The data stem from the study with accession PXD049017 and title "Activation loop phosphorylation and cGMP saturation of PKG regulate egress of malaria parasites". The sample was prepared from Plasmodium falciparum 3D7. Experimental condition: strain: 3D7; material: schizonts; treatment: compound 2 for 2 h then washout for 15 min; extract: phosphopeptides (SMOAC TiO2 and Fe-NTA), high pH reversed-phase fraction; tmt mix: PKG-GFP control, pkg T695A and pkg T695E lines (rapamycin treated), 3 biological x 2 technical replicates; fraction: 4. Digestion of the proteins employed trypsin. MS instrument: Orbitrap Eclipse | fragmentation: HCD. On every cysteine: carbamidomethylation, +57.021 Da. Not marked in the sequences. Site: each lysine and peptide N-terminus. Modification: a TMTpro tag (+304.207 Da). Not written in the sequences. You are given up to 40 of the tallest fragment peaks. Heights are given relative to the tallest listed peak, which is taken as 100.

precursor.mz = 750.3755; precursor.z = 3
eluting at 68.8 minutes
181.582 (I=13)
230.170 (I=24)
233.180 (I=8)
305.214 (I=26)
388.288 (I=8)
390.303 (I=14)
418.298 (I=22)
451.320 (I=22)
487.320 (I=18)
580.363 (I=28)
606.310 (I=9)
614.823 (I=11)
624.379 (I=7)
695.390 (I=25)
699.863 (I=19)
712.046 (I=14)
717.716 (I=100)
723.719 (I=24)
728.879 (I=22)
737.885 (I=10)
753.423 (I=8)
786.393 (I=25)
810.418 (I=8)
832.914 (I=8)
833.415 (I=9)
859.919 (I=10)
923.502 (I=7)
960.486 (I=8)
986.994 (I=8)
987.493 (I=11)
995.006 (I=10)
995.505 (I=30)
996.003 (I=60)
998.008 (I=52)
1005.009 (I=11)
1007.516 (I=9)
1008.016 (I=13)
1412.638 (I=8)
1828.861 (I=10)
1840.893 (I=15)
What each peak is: y1 at 451.320, y2 at 580.363, y3 at 695.390, y4 at 810.418, y5 at 923.502, y9²⁺ at 699.863, y11²⁺ at 832.914, b1 at 418.298, b2-H3PO4 at 487.320, b3-H3PO4 at 624.379, b4-H3PO4 at 753.423, b8-H3PO4²⁺ at 614.823, b10-H3PO4²⁺ at 728.879, b11-H3PO4²⁺ at 786.393, a1 at 390.303, prec-H3PO4³⁺ at 717.716, intact tag at 305.214, y11²⁺ isotope at 833.415
Sequence: LS(+79.97)HEGFRDIDDEK
Match confidence: 99%
Formula: C82[13C]14H152N21[15N]4O34P; Theoretical neutral mass: 2248.1022 Da; Precursor mass error: +1.1 ppm; Share of listed intensity explained: 51%; Backbone bonds with an ion: 8 of 12; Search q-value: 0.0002; Species: Plasmodium falciparum